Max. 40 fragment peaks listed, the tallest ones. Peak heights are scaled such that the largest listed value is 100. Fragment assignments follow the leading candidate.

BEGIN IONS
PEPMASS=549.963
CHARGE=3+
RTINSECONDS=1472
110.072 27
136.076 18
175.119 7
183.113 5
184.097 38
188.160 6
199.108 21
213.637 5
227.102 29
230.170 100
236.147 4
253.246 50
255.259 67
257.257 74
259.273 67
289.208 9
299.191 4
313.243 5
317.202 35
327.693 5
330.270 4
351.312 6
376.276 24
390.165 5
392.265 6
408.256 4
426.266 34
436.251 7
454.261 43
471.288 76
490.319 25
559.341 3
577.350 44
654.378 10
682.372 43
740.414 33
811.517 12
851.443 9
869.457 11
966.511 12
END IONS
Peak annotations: y1 +K(tmt) = 376.276 | y2 +N = 490.319 | y3 +S = 577.350 | y4 +Y = 740.414 | y5 +E = 869.457 | y6 +P = 966.511 | b1 +(tmt)-S = 317.202 | b2 +H = 454.261 | b3 +K(succ) = 682.372 | y3-H2O = 559.341 | y5-H2O = 851.443 | b2-H2O = 436.251 | a1 = 289.208 | a2 = 426.266 | a3 = 654.378 | int. PEY = 390.165 | imm H = 110.072 | imm Y = 136.076 | whole tag = 230.170
Proposed peptide: (tmt)-SHK(succ)PEYSNK(tmt) (fairly high)
Formula: C67[13C]8H116N16[15N]2O23; Theoretical neutral mass: 1646.8670 Da; Neutral mass: 1646.867 Da; Order taken from the database: none

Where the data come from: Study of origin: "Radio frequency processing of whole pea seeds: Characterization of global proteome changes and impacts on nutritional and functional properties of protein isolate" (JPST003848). Organism: Lathyrus oleraceus subsp. oleraceus. Sample details: material: seed protein isolate. Enzyme: trypsin. Mass spectrometer used: Q Exactive.